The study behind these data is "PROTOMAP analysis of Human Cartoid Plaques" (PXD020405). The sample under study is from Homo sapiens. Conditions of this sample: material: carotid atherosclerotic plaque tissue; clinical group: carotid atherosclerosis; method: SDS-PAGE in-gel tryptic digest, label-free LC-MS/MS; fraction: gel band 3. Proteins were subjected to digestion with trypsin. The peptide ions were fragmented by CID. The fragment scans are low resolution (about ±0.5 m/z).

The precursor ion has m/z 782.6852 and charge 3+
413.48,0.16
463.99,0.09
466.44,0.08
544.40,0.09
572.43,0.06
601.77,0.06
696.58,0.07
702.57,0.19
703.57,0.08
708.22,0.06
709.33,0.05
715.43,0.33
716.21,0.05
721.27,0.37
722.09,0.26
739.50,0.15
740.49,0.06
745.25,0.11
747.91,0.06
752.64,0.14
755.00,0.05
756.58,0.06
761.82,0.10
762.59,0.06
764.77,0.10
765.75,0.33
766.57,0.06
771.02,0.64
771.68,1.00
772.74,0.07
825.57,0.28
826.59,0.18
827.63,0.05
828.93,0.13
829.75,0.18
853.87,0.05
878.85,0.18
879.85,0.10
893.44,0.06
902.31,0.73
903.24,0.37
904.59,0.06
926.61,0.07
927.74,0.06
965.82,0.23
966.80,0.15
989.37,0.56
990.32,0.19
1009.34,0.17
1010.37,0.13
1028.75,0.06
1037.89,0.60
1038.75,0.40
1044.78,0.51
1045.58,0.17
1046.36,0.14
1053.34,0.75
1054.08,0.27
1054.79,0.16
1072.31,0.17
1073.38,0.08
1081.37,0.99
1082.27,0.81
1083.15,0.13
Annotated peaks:
- 572.43: y5
- 825.57: y8 +PGV
- 413.48: y8++
- 926.61: y9 +T
- 463.99: y9++
- 771.68: y14++
- 828.93: y15++ +D
- 965.82: y17++ +C(pam)V
- 1009.34: y18++ +S
- 1037.89: y19++ +G
- 1081.37: y20++ +S
- 721.27: y20+++
- 878.85: y16++ or b17-H2O++
- 1072.31: b20++ or y20-H2O++
- 826.59: y8 isotope
Candidates, best first:
#1 GQSGSC(pam)VDVNEC(cam)LTPGVC(cam)AHGK (fairly confident)
Elemental formula: C93H152N30O35S3
Theoretical neutral mass: 2345.0199 Da
Error: +5.9 ppm
Bonds covered: 9 of 21
Protein: Latent-transforming growth factor beta-binding protein 2 (LTBP2, Q14767)
Position in protein: 1003-1024
Protein's organism: Homo sapiens
Neutral mass: 2345.034 Da